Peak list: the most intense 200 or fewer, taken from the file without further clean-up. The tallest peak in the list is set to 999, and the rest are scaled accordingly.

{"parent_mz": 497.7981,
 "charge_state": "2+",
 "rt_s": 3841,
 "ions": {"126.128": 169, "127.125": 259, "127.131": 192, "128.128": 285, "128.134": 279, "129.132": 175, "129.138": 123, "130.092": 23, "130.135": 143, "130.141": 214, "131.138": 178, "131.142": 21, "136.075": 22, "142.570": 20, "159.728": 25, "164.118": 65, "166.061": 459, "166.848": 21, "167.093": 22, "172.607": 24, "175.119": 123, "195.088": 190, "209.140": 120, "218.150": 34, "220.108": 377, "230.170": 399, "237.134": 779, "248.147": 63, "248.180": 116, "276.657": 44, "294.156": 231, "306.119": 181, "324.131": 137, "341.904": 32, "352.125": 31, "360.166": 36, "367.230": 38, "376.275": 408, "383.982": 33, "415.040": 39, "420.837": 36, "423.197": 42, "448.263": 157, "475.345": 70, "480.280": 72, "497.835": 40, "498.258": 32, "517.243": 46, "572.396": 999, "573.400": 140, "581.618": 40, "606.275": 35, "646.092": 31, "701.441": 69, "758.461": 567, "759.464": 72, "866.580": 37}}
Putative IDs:
* VHGEPVK[TMT6plex] (99%)
Elemental formula: C42[13C]4H76N11[15N]O12
Bonds covered: 6 of 6
Source protein: SUN domain-containing protein 1 (SUN1, O94901)
Position in protein: 779-785
Taxon: Homo sapiens
Residues whose order the peaks leave open: none
Assigned peaks: y1 = 376.275 | y2 = 475.345 | y3 = 572.396 | y4 = 701.441 | y5 = 758.461 | y6^2 = 448.263 | b2 = 237.134 | b3 = 294.156 | b4 = 423.197 | a2 = 209.140 | int(HG-CO) = 167.093 | int(HG) = 195.088 | int(HGE-H2O) = 306.119 | int(HGE) = 324.131 | tag ion = 230.170 | reporter ion = 126.128 | reporter ion = 127.125 | reporter ion = 127.131 | reporter ion = 128.128 | reporter ion = 128.134 | reporter ion = 129.132 | reporter ion = 129.138 | reporter ion = 130.135 | reporter ion = 130.141 | reporter ion = 131.138 | reporter ion = 131.142 | y3+i = 573.400 | y5+i = 759.464

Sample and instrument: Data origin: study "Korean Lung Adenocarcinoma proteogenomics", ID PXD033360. The sample was obtained from Homo sapiens. Experimental condition: material: lung tissue; clinical group: never-smoker lung adenocarcinoma without EGFR or ALK alteration; extract: tryptic peptides, high-pH reversed-phase fraction, global proteome; fraction: 14. Proteolytic enzyme: trypsin. Spectra were acquired by HCD fragmentation; the instrument was Q Exactive.